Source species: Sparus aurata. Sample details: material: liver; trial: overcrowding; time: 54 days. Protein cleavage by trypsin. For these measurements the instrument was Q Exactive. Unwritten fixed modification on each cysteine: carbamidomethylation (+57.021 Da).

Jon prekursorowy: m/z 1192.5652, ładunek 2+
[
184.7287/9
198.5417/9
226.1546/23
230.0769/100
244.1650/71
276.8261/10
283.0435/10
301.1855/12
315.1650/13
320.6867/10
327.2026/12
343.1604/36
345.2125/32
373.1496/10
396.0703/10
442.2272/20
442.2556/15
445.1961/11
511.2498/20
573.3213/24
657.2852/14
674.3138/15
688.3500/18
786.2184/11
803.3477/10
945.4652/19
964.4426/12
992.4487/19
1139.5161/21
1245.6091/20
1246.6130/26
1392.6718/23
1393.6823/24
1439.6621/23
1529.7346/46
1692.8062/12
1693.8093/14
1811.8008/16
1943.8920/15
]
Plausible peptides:
- DNIVSYYHFSNVWADVETPK (prob. 99%)
Modified residues: none; Molecular formula: C110H154N26O34; Matched intensity: 80%; Backbone bonds with an ion: 12 of 19; Protein's organism: Sparus aurata; Observed mass: 2383.116 Da; Residues whose order the peaks leave open: D1-N2, S5-Y6, S10-V12, W13-A14, V16-E17, P19-K20
Peak assignments:
[
184.7287/9 [none]
198.5417/9 [none]
226.1546/23 [y2-18]
230.0769/100 [b2]
244.1650/71 [y2]
276.8261/10 [none]
283.0435/10 [none]
301.1855/12 [none]
315.1650/13 [a3]
320.6867/10 [none]
327.2026/12 [y3-18]
343.1604/36 [b3]
345.2125/32 [y3]
373.1496/10 [int. WAD]
396.0703/10 [none]
442.2272/20 [b4]
442.2556/15 [none]
445.1961/11 [none]
511.2498/20 [b5-18]
573.3213/24 [y5]
657.2852/14 [none]
674.3138/15 [b6-18]
688.3500/18 [y6]
786.2184/11 [none]
803.3477/10 [none]
945.4652/19 [y8]
964.4426/12 [none]
992.4487/19 [b8]
1139.5161/21 [b9]
1245.6091/20 [y11]
1246.6130/26 [y11 M+1]
1392.6718/23 [y12]
1393.6823/24 [y12 M+1]
1439.6621/23 [b12]
1529.7346/46 [y13]
1692.8062/12 [y14]
1693.8093/14 [y14 M+1]
1811.8008/16 [b15]
1943.8920/15 [none]
]